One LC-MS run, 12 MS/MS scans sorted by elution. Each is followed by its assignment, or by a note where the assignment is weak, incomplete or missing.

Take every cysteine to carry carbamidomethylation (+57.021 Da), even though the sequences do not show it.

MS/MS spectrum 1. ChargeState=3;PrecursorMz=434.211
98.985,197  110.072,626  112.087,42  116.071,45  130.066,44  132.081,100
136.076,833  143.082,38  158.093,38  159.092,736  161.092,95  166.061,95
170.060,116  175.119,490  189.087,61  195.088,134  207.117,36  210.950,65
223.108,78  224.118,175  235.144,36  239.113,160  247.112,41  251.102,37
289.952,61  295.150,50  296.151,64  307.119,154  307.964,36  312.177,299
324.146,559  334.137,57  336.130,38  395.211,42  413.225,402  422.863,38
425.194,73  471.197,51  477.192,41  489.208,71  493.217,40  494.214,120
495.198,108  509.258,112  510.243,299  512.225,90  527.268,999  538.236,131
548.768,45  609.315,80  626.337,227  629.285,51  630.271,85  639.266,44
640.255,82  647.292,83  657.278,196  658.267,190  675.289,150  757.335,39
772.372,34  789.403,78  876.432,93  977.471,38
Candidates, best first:
* WHTSYVNTHR: firm, 99%
Measured neutral mass: 1299.611 Da
Peaks accounted for: 527.268 is y4+, 136.076 is immonium Y, 159.092 is immonium W, 110.072 is immonium H, 324.146 is b2+, 175.119 is y1+, 413.225 is y3+, 510.243 is y4-NH3+, 312.177 is y2+, 626.337 is y5+, 657.278 is b5-H2O+, 239.113 is int(HT), 675.289 is b5+, 494.214 is b4-H2O+, 509.258 is y4-H2O+, 161.092 is int(TS-CO), 876.432 is y7+, 512.225 is b4+, 647.292 is a5+, 609.315 is y5-NH3+, 223.108 is int(SY-CO), 789.403 is y6+, 425.194 is b3+, 489.208 is int(HTSY), 296.151 is a2+, 189.087 is int(TS), 295.150 is y2-NH3+, 548.768 is y9-H2O++, 112.087 is immonium R-NH3, 977.471 is y8+, 158.093 is y1-NH3+, 251.102 is int(SY), 207.117 is y3++, 772.372 is y6-NH3+

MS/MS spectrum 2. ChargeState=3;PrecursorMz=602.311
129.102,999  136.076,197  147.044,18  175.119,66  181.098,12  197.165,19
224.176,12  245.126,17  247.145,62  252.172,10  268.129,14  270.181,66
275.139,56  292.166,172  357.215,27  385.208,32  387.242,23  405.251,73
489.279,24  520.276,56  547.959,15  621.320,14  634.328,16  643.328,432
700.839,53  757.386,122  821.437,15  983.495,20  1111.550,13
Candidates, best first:
* YKLDPSTPREENISR: good, 90%
Measured neutral mass: 1803.911 Da
Peaks accounted for: 643.328 is y11++, 136.076 is immonium Y, 292.166 is b2+, 757.386 is y13++, 405.251 is b3+, 175.119 is y1+, 520.276 is b4+, 275.139 is b2-NH3+, 700.839 is y12++, 357.215 is int(KLD), 489.279 is y4+, 387.242 is b3-H2O+, 983.495 is y8-NH3+, 245.126 is y2-NH3+, 634.328 is y11-H2O++, 821.437 is y14++, 547.959 is y14+++

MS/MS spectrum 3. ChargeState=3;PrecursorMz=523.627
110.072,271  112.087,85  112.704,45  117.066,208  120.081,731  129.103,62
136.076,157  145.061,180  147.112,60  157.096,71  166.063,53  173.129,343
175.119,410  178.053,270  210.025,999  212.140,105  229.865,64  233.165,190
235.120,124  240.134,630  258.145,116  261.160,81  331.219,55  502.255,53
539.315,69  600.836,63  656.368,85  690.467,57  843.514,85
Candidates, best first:
* GSIFSPHTILQGRR: good, 90%
Measured neutral mass: 1567.859 Da
Peaks accounted for: 120.081 is immonium F, 240.134 is b3-H2O+, 175.119 is y1+, 110.072 is immonium H, 117.066 is a2+, 233.165 is int(IF-CO), 145.061 is b2+, 235.120 is int(PH), 258.145 is b3+, 656.368 is y11++, 843.514 is y7+, 112.087 is immonium R-NH3, 261.160 is int(IF), 539.315 is y9++, 331.219 is y2+

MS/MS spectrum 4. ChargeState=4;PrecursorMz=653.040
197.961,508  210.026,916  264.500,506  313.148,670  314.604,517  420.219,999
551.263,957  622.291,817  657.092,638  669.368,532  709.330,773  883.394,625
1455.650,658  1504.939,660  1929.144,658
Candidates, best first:
* HCTVQQHLTTCAASMSSSAMASSR: tentative, 60%
* another sequence or form: tentative, 40%
Measured neutral mass: 2608.131 Da
Peaks accounted for: 420.219 is y4+, 551.263 is y5+, 622.291 is y6+, 709.330 is y7+, 883.394 is y9+

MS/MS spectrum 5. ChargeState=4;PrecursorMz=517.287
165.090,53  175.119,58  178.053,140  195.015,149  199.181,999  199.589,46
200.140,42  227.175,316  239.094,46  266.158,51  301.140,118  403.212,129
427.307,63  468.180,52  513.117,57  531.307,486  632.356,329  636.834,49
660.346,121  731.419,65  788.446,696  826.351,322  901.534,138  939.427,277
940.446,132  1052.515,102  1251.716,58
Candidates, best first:
* IIITDHNMNLLGVTPMRK: good, 90%
Measured neutral mass: 2065.119 Da
Peaks accounted for: 199.181 is a2+, 788.446 is y7+, 531.307 is y4+, 632.356 is y5+, 227.175 is b2+, 901.534 is y8+, 1052.515 is b9+, 731.419 is y6+, 266.158 is y4++

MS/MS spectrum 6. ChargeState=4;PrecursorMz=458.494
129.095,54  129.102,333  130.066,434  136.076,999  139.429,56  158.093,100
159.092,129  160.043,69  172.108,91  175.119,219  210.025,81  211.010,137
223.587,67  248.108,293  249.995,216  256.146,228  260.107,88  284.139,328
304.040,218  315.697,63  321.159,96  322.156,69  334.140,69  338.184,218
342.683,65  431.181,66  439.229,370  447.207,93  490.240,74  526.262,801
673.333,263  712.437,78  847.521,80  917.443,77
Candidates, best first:
* KLDKNIPWYFSTYR: good, 90%
Measured neutral mass: 1829.947 Da
Peaks accounted for: 136.076 is immonium Y, 526.262 is y4+, 439.229 is y3+, 284.139 is int(PW), 673.333 is y5+, 256.146 is int(PW-CO), 175.119 is y1+, 338.184 is y2+, 159.092 is immonium W, 158.093 is y1-NH3+, 321.159 is y2-NH3+, 447.207 is int(PWY), 712.437 is b6+

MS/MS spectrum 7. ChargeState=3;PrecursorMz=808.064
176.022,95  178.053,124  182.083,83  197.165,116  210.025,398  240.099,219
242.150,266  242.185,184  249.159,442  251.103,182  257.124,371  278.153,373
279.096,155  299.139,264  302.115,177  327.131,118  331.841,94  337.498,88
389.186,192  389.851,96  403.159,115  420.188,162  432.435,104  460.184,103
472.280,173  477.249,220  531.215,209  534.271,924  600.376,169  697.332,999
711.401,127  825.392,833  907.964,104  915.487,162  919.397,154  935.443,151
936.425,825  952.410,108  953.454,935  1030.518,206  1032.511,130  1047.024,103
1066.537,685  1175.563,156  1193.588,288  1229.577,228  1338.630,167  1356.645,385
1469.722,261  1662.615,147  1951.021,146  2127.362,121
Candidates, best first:
* KLTEKEWDYYIQQYGAQMK: firm, 99%
Measured neutral mass: 2421.170 Da
Peaks accounted for: 697.332 is y6+, 953.454 is y8+, 534.271 is y5+, 825.392 is y7+, 936.425 is y8-NH3+, 1066.537 is y9+, 1356.645 is b10+, 278.153 is y2+, 257.124 is int(QQ), 1193.588 is b9+, 242.150 is int(IQ), 299.139 is int(YY-CO), 1469.722 is b11+, 1229.577 is y10+, 477.249 is y4+, 1030.518 is b8+, 389.186 is y3-NH3+, 242.185 is b2+, 251.103 is int(DY-CO), 302.115 is int(WD), 472.280 is b4+, 600.376 is b5+, 1338.630 is b10-H2O+, 420.188 is int(QQY), 915.487 is b7+, 1175.563 is b9-H2O+, 279.096 is int(DY), 711.401 is b6-H2O+, 327.131 is int(YY)

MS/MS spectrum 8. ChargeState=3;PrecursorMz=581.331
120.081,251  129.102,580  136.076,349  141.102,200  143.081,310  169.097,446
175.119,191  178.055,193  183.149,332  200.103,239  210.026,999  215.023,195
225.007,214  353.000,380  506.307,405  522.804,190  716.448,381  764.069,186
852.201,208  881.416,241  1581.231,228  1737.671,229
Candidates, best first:
* AAGVEMRPTLPIIFAR: good, 90%
Measured neutral mass: 1740.971 Da
Peaks accounted for: 506.307 is y4+, 716.448 is y6+, 143.081 is b2+, 120.081 is immonium F, 200.103 is b3+, 175.119 is y1+

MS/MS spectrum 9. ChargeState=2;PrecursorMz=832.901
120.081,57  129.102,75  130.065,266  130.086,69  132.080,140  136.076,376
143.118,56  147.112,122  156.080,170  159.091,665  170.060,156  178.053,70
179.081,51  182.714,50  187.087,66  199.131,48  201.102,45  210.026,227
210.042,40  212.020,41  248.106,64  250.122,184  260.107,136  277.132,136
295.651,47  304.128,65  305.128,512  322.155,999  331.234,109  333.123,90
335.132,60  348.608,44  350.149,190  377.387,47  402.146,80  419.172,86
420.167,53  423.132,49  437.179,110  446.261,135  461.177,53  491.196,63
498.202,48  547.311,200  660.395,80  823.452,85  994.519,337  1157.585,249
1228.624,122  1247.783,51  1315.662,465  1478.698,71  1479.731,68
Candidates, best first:
* WYSAYGNYLTDALK: firm, 99%
Measured neutral mass: 1663.787 Da
Peaks accounted for: 322.155 is a2+, 159.091 is immonium W, 1315.662 is y12+, 136.076 is immonium Y, 994.519 is y9+, 1157.585 is y10+, 547.311 is y5+, 350.149 is b2+, 446.261 is y4+, 1228.624 is y11+, 147.112 is y1+, 437.179 is b3+, 331.234 is y3+, 419.172 is b3-H2O+, 823.452 is y7+, 660.395 is y6+, 129.102 is y1-H2O+, 1478.698 is y13+, 130.086 is y1-NH3+, 335.132 is int(YGN)

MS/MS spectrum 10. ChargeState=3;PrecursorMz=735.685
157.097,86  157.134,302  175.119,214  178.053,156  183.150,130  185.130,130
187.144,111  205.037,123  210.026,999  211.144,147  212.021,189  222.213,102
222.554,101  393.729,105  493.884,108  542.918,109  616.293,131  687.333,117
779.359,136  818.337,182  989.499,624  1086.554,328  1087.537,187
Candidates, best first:
* LATDECQLTSPPLYMYFR: good, 90%
Measured neutral mass: 2204.033 Da
Peaks accounted for: 989.499 is y7+, 1086.554 is y8+, 157.134 is a2+, 175.119 is y1+, 818.337 is b7+, 211.144 is int(PL), 779.359 is y5+, 616.293 is y4+, 183.150 is int(PL-CO), 185.130 is b2+

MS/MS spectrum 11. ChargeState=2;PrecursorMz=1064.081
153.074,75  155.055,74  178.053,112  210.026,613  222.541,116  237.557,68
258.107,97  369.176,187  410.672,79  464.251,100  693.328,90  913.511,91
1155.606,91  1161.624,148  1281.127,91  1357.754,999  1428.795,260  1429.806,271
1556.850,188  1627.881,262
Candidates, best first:
* EGLSIAQAPVTFAQGVAQAIR: good, 90%
Measured neutral mass: 2126.147 Da
Peaks accounted for: 1357.754 is y13+, 1429.806 is y14+ iso1, 1627.881 is y16+, 1428.795 is y14+, 1556.850 is y15+, 369.176 is b4-H2O+, 1161.624 is y11+, 913.511 is y9+

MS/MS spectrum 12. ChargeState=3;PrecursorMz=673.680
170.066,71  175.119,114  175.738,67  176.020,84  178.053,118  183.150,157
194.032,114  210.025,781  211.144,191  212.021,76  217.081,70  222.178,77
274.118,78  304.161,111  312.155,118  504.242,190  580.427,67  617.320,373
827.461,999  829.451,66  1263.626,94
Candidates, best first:
* DTIANQLFSAMPLLAEER: good, 90%
Measured neutral mass: 2018.018 Da
Peaks accounted for: 827.461 is y7+, 617.320 is y5+, 211.144 is int(PL), 504.242 is y4+, 183.150 is int(PL-CO), 312.155 is b3-H2O+, 175.119 is y1+, 304.161 is y2+, 217.081 is b2+

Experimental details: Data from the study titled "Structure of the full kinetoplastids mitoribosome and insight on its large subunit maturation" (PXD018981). The study's record names Leishmania tarentolae and Trypanosoma cruzi cruzi. Cryo-EM study of mitoribosomes purified from the kinetoplastid parasites Leishmania tarentolae and Trypanosoma cruzi. Proteomics of the purified mitoribosome samples identifies their protein composition. The two species are analysed separately, without a treatment comparison. Protein cleavage by trypsin. Spectrometer: Q Exactive.